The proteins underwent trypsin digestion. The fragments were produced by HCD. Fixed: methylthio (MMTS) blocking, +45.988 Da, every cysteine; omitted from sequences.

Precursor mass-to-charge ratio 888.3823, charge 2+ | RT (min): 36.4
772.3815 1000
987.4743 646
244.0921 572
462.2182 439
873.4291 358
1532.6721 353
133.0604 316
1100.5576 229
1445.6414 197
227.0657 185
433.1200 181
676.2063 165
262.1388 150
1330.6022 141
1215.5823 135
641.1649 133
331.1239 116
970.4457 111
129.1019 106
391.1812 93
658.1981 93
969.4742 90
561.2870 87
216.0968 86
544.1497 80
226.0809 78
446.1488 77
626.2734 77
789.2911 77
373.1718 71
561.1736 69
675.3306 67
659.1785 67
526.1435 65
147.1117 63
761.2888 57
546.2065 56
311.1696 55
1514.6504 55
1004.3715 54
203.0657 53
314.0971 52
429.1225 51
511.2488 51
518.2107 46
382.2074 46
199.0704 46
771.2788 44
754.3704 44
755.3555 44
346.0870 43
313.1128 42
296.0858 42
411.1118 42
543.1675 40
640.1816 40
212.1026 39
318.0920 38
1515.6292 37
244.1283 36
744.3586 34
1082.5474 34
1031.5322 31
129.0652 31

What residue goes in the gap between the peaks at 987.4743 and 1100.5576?
The interval measures 113.0833 and matches leucine or isoleucine (L/I), residue mass 113.0841.

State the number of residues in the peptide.
Number of residues: 16.

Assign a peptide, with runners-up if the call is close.
1. DQSDDDINTPNVAEDK	99%

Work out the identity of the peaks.
129.10 (y1-18) | 147.11 (y1) | 203.07 (internal-SD) | 212.10 (internal-PN) | 216.10 (a2) | 226.08 (b2-18) | 227.07 (b2-17) | 244.09 (b2) | 244.13 (y2-18) | 262.14 (y2) | 311.17 (internal-PNV) | 313.11 (b3-18) | 314.10 (b3-17) | 318.09 (internal-SDD) | 331.12 (b3) | 346.09 (internal-DDD) | 373.17 (y3-18) | 382.21 (internal-PNVA) | 391.18 (y3) | 429.12 (b4-17) | 433.12 (internal-SDDD) | 446.15 (b4) | 462.22 (y4) | 511.25 (internal-PNVAE) | 543.17 (b5-18) | 544.15 (b5-17) | 561.17 (b5) | 561.29 (y5) | 626.27 (internal-PNVAED) | 658.20 (b6-18) | 659.18 (b6-17) | 675.33 (y6) | 676.21 (b6) | 754.37 (y7-18) | 755.36 (y7-17) | 761.29 (a7) | 771.28 (b7-18) | 772.38 (y7) | 789.29 (b7) | 873.43 (y8) | 969.47 (y9-18) | 970.45 (y9-17) | 987.47 (y9) | 1004.37 (b9) | 1082.55 (y10-18) | 1100.56 (y10) | 1215.58 (y11) | 1330.60 (y12) | 1445.64 (y13) | 1515.63 (y14-17) | 1532.67 (y14)

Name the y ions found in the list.
y1, y2, y3, y4, y5, y6, y7, y8, y9, y10, y11, y12, y13 and y14.

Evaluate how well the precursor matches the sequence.
m/z (calc) = 888.3819; error = +0.4 ppm.

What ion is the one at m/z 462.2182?
Assignment for m/z 462.2182: y4, i.e. the last 4 residues (AEDK), charge 1+.

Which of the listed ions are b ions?
b2, b3, b4, b5, b6, b7 and b9.